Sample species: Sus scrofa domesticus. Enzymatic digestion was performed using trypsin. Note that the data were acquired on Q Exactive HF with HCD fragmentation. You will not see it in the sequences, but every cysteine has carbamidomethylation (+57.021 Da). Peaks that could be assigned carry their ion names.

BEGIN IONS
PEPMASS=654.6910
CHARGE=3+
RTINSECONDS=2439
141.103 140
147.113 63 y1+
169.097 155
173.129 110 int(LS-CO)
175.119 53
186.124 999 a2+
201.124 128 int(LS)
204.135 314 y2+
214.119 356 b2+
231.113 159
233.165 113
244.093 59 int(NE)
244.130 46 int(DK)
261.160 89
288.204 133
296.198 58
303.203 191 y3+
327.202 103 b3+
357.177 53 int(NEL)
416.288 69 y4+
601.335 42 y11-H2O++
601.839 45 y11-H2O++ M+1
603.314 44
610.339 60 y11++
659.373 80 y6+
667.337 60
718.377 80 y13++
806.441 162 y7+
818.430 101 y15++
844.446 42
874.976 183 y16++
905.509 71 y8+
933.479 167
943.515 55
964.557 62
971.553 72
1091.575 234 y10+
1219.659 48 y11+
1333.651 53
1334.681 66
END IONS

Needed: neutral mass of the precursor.
Take the m/z, subtract 1.00728, multiply what remains by 3, and you get 1961.051 Da.

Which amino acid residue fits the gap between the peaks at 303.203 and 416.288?
Difference 113.085, in line with leucine or isoleucine (L/I) (residue mass 113.084).

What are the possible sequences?
NVLSLTDKGEVFNELVGK (99%)

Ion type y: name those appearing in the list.
y1, y2, y3, y4, y6, y7, y8, y10, y11, y13, y15 and y16.